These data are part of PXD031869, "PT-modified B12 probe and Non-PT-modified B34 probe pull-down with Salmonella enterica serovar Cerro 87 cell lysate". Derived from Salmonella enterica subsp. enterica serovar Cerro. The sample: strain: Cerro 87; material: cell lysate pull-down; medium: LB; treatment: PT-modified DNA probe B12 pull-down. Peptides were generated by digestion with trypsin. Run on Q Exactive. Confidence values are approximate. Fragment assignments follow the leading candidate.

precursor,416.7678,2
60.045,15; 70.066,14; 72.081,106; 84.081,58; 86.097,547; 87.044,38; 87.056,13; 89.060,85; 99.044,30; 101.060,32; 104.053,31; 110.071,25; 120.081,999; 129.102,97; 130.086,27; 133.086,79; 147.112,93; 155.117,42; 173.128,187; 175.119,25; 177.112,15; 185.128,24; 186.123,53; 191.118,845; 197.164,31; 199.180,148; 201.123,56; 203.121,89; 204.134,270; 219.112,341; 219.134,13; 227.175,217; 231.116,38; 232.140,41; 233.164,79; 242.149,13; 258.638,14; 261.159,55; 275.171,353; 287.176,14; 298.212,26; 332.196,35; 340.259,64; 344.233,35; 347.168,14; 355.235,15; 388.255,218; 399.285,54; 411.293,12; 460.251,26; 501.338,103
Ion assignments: 147.112 y1; 204.134 y2; 275.171 y3; 388.255 y4; 501.338 y5; 219.112 b2; 332.196 b3; 129.102 y1-H2O; 130.086 y1-NH3; 186.123 y2-H2O; 191.118 a2; 185.128 int LA; 199.180 int LL-CO; 227.175 int LL; 233.164 int FL-CO; 242.149 int LAG; 261.159 int FL; 298.212 int LLA; 340.259 int LLL; 355.235 int LLAG; 411.293 int LLLA; 84.081 Imm-K-NH3; 86.097 Imm-L/I; 120.081 Imm-F
Putative peptide: AFLLLAGK
How sure: confident
Modifications: none | Formula: C41H69N9O9 | Error: -0.9 ppm | Order taken from the database: A1-F2